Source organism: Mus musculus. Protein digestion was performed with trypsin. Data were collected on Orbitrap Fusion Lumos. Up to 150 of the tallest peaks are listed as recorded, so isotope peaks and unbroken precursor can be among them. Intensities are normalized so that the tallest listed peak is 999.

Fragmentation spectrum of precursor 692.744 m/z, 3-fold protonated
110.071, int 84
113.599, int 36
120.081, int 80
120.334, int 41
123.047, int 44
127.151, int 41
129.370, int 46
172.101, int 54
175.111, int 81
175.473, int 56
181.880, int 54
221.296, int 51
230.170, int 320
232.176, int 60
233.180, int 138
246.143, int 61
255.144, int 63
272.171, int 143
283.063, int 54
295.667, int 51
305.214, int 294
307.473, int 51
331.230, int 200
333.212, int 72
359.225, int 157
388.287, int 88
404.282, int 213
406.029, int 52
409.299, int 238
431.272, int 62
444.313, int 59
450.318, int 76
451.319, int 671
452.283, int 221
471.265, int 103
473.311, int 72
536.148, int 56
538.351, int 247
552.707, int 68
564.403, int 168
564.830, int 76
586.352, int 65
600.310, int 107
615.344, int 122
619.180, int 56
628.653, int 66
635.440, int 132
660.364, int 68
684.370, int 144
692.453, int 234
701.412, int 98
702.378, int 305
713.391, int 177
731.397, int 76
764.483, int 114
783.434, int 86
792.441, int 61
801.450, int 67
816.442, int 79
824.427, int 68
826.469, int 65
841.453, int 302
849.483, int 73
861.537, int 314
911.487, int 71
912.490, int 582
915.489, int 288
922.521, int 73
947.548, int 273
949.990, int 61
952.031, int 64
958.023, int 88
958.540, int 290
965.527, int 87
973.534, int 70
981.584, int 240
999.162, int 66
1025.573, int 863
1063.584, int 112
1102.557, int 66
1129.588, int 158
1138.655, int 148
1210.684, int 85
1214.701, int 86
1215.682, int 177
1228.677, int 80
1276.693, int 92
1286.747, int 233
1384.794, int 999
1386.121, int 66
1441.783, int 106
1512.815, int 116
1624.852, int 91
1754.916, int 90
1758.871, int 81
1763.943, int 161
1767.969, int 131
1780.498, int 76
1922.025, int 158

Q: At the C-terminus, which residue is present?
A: Lysine, written K.

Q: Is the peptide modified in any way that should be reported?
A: Yes, namely a TMTpro tag on the N-terminus, a TMTpro tag on K2 and a TMTpro tag on K10.

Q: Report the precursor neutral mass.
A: M = (m/z − 1.00728) × 3 = 2075.210 Da.

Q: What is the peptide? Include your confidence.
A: (tmtpro)-EK(tmtpro)DFSPEALK(tmtpro) 99%

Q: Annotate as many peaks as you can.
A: 451.319 = y1; 564.403 = y2; 635.440 = y3; 764.483 = y4; 861.537 = y5; 431.272 = y5++; 981.584 = b3; 564.830 = b4++; 1215.682 = b5; 1441.783 = b7; 1512.815 = b8; 120.081 = imm(F); 305.214 = intact tag

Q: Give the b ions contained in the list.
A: b3, b4, b5, b7 and b8.

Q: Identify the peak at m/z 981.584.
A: That's b3 at m/z 981.584, in other words the first 3 residues (EKD), charge 1+.